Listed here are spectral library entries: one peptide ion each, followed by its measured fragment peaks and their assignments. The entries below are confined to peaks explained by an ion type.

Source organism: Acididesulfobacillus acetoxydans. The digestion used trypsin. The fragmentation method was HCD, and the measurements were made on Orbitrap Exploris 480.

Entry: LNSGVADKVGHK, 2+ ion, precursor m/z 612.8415
110.072	11 (imm. H),
129.103	33 (y(1)-H2O),
130.087	9 (y(1)-NH3),
147.114	20 (y(1)),
200.141	13 (a(2)),
202.084	11 (internal NS),
211.109	18 (b(2)-NH3),
228.135	56 (b(2)),
244.131	11 (internal DK),
259.105	7 (internal NSG),
284.173	9 (y(2)),
315.168	17 (b(3)),
341.196	19 (y(3)),
354.179	9 (b(4)-H2O),
355.162	14 (b(4)-NH3),
358.176	9 (internal NSGV),
372.192	9 (b(4)),
440.262	16 (y(4)),
443.264	8 (a(5)),
455.760	8 (y(9)++),
471.260	6 (b(5)),
490.273	20 (y(10)-H2O++),
499.278	52 (y(10)++),
547.296	17 (y(11)-H2O++),
556.301	46 (y(11)++),
568.360	24 (y(5)),
603.838	24 (precursor-H2O++),
604.330	38 (precursor-NH3++),
683.389	27 (y(6)),
736.410	18 (y(7)-H2O),
754.424	100 (y(7)),
853.494	20 (y(8)),
884.492	6 (b(9)),
892.502	6 (y(9)-H2O),
910.512	46 (y(9)),
979.531	11 (y(10)-H2O),
997.548	85 (y(10)),
1078.582	10 (b(11)),
1111.593	13 (y(11))
Match confidence: 0.99